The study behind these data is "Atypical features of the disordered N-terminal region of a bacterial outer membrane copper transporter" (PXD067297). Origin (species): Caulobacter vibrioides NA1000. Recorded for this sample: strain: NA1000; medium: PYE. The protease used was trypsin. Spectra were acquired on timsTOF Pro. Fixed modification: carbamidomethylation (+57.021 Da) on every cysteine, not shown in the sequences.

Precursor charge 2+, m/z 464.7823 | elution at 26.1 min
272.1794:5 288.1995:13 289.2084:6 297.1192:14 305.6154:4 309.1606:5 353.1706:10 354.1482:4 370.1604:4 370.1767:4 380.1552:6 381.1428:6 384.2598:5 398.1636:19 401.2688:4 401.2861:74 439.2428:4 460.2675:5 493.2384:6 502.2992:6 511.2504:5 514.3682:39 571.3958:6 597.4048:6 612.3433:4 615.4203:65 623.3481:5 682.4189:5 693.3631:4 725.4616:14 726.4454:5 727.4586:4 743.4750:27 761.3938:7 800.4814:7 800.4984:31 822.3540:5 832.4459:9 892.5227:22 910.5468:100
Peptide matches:
1) QGQTLILR: 99%
Share of listed intensity explained: 56% | Backbone bonds with an ion: 6 of 7 | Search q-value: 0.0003 | Organism: Caulobacter vibrioides | Precursor neutral mass: 927.550 Da
Interpreted peaks:
y2: 288.1995
y3: 401.2861
y4: 514.3682
y5: 615.4203
y6: 743.4750
y7: 800.4984
y3-NH3: 384.2598
y5-H2O: 597.4048
y6-H2O: 725.4616
y6-NH3: 726.4454
b3-NH3: 297.1192
b4-NH3: 398.1636
b5-NH3: 511.2504
b6-H2O: 623.3481